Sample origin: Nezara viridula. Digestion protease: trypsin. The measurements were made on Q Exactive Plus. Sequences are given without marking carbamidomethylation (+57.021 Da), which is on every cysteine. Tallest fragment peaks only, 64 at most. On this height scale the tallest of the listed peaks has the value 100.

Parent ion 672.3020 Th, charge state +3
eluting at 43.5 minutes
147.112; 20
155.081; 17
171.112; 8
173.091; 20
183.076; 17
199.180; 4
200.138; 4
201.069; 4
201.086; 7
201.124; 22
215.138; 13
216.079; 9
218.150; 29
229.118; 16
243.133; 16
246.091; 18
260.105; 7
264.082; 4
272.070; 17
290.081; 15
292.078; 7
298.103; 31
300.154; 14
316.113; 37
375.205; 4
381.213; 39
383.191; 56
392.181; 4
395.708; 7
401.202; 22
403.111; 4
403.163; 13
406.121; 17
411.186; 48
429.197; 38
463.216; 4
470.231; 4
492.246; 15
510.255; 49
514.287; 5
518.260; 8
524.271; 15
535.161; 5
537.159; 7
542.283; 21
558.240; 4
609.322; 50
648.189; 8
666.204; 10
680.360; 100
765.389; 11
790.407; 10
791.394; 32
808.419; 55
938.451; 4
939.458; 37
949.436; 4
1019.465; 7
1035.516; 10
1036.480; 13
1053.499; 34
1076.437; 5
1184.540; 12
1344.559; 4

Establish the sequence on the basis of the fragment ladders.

Precursor neutral mass is 2013.884 Da (m/z 672.3020, charge state 3+).

The y-ion series, read from the C-terminus, with a start of 19.018 (water plus a proton):
y1 147.112: +128.094 = K
y2 218.150: +71.038 = A
y3 381.213: +163.063 = Y
y4 510.255: +129.042 = E
y5 609.322: +99.067 = V
y6 680.360: +71.038 = A
y7 808.419: +128.059 = Q
y8 939.458: +131.039 = M
y9 1053.499: +114.041 = N
y10 1184.540: +131.041 = M
y11 1344.559: +160.019 = C(+57.02)
Last y ion to whole peptide (MH+): 670.33 = an unresolved gap

Take a proton (1.007) as the start and read the b series from the N-terminus:
b2 201.086: +200.079 = a gap consistent with A + E
b3 316.113: +115.027 = D
b4 429.197: +113.084 = L/I
b5 542.283: +113.086 = L/I
b 1076.437: +534.154 = an unresolved gap

Given the precursor mass, the b ion at 542.283 and the y ion at 1344.559 break bonds that are 129.06 apart: E

So far the sequence reads (200.079 Da)DLLECMNMQAVEYAK, with masses in place of the unread parts. L stands for leucine or isoleucine, which have the same mass.

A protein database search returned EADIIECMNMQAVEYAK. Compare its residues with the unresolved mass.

200.079 = EA (calculated 200.080)
Its calculated mass is 2013.885 Da, and the precursor gives 2013.884.

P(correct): 0.99
Explained peaks: 147.112 y1, 171.112 int(AV), 173.091 a2, 183.076 b2-H2O, 200.138 y2-H2O, 201.086 b2, 201.124 y2-NH3, 215.138 int(IE-CO), 218.150 y2, 229.118 int(DI), 243.133 int(IE), 246.091 int(MN), 260.105 int(MQ), 264.082 int(CM-CO), 272.070 int(EC-H2O), 290.081 int(EC), 292.078 int(CM), 298.103 b3-H2O, 300.154 int(ADI), 316.113 b3, 381.213 y3, 392.181 int(VEY), 395.708 y7-H2O++, 401.202 a4, 403.163 int(IEC), 406.121 int(CMN), 411.186 b4-H2O, 429.197 b4, 463.216 int(AVEY), 470.231 y8++, 492.246 y4-H2O, 510.255 y4, 514.287 a5, 524.271 b5-H2O, 535.161 int(ECMN), 537.159 int(CMNM), 542.283 b5, 609.322 y5, 680.360 y6, 790.407 y7-H2O, 791.394 y7-NH3, 808.419 y7, 939.458 y8, 1036.480 y9-NH3, 1053.499 y9, 1076.437 b9, 1184.540 y10, 1344.559 y11